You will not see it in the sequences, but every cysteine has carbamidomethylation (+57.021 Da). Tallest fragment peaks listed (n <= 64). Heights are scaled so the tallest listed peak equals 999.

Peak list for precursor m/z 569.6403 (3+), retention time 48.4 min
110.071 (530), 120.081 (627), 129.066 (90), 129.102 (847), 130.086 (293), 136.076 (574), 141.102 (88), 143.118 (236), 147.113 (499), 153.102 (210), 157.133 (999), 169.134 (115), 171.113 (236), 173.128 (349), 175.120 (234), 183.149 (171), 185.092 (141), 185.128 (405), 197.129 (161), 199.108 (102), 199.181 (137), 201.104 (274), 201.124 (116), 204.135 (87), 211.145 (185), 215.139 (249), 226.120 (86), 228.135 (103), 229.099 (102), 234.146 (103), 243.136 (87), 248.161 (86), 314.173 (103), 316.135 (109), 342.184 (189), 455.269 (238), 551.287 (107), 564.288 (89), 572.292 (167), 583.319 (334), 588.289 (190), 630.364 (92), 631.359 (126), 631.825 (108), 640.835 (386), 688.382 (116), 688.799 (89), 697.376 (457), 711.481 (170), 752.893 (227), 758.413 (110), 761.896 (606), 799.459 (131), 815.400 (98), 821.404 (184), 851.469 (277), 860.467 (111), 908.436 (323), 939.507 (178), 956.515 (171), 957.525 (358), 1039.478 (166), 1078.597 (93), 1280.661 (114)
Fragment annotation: 147.113 = y1, 234.146 = y2, 851.469 = y7, 1078.597 = y9, 583.319 = y10²⁺, 1280.661 = y11, 640.835 = y11²⁺, 697.376 = y12²⁺, 761.896 = y13²⁺, 185.128 = b2, 314.173 = b3, 129.102 = y1-H2O, 130.086 = y1-NH3, 631.825 = y11-H2O²⁺, 752.893 = y13-H2O²⁺, 157.133 = a2, 455.269 = int RIGQ, 136.076 = imm(Y)
What it could be:
#1 ALELDSNLYRIGQSK (0.99)
Modifications: none | Precursor error: -0.5 ppm | Backbone bonds with an ion: 8 of 14 | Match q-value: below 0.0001 | Observed mass: 1705.899 Da | Order not fixed by the main ion series: A1-L2, N7-L8, Y9-Q13

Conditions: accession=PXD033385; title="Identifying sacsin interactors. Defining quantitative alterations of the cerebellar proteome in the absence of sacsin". Organisms in this study: Homo sapiens and Mus musculus. Proteolysis: trypsin. Fragmentation was carried out by HCD.